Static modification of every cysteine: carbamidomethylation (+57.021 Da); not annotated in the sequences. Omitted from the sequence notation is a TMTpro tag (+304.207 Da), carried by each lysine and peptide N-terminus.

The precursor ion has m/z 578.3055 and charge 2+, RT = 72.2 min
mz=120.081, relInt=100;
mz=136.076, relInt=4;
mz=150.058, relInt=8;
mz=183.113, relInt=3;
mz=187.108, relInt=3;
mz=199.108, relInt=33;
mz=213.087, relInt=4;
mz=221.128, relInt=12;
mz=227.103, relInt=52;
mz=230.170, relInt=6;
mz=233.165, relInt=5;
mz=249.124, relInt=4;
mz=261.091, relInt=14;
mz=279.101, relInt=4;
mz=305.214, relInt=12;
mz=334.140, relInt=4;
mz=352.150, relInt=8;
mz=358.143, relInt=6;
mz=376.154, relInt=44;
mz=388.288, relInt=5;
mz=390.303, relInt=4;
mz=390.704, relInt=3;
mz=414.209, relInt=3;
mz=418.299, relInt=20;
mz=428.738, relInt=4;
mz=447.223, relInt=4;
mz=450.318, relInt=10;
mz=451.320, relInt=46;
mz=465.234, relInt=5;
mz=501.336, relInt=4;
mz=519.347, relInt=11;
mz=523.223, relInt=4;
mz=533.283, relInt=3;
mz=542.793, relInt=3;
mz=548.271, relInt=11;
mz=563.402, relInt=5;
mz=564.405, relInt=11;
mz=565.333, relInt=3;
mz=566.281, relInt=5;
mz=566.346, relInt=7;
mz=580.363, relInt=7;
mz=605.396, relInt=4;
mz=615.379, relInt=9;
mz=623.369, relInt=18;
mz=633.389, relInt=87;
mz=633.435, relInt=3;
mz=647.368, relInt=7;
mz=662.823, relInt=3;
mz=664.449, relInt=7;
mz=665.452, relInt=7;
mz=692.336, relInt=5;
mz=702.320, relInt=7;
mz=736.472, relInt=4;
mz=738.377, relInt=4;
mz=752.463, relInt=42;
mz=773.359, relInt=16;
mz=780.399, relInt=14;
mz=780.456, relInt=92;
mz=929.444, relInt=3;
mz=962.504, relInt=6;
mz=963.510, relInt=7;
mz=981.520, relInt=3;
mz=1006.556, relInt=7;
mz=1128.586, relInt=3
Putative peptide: LTNFPEM
ID confidence: 0.99
Lower-ranked matches: nothing close
Mods: only the fixed ones
Chemical formula: C46[13C]7H83N9[15N]2O15S
Error: -0.2 ppm
Matched intensity: 65%
Backbone bonds with an ion: 6 of 6
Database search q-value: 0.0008
Organism: Mus musculus
Measured neutral mass: 1154.596 Da
Stretches of unproven order: none
Ion assignments: 150.058 [y1], 279.101 [y2], 376.154 [y3], 523.223 [y4], 418.299 [b1], 519.347 [b2], 633.389 [b3], 780.456 [b4], 1006.556 [b6], 261.091 [y2-H2O], 358.143 [y3-H2O], 501.336 [b2-H2O], 615.379 [b3-H2O], 390.303 [a1], 605.396 [a3], 752.463 [a4], 199.108 [internal-PE-CO], 227.103 [internal-PE], 120.081 [imm F], 305.214 [tag ion]

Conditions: Organism: Mus musculus. Sample details: extract: streptavidin-enriched biotinylated proteins; fraction: fraction 5. The protease here was trypsin. Fragmentation method: HCD.